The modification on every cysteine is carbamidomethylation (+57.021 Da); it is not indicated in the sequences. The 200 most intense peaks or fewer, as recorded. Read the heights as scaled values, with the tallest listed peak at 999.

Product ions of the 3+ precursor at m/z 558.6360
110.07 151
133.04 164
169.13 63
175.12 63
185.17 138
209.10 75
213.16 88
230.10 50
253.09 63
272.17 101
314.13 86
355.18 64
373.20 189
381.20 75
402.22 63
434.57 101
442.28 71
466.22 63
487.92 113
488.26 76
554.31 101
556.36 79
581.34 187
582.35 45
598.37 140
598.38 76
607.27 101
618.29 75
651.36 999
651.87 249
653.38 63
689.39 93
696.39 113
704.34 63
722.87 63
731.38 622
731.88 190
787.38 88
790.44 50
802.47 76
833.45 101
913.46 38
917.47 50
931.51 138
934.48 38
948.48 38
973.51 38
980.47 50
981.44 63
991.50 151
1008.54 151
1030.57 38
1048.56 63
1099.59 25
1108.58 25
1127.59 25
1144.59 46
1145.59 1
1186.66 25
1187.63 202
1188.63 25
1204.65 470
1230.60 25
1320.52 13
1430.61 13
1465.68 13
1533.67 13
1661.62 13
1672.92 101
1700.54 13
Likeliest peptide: LVCPPVSAHDGRLPR (almost certain)
Monoisotopic mass: 1672.8831 Da; Bonds covered: 8 of 14; Observed mass: 1672.886 Da; Order taken from the database: L1-V2, S7-D10, G11-L13
Annotated peaks: imm H (110.07), imm C(cam) (133.04), y1 (175.12), a2 (185.17), b2 (213.16), internal HD (253.09), y2 (272.17), b3-H2O (355.18), b3 (373.20), y12³⁺ (434.57), y13³⁺ (487.92), y10²⁺ (554.31), y5-NH3 (581.34), y5-NH3 M+1 (582.35), y5 (598.37), y12²⁺ (651.36), y6-NH3 (696.39), y13-NH3²⁺ (722.87), y13²⁺ (731.38), y13²⁺ M+1 (731.88), y7-NH3 (833.45), y9-NH3 (991.50), y9 (1008.54), y11-H2O (1186.66), y11-NH3 (1187.63), y11-NH3 M+1 (1188.63), y11 (1204.65)

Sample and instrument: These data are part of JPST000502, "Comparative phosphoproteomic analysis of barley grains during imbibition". Peptides were produced with trypsin as the protease. Mass spectrometer: TripleTOF 5600.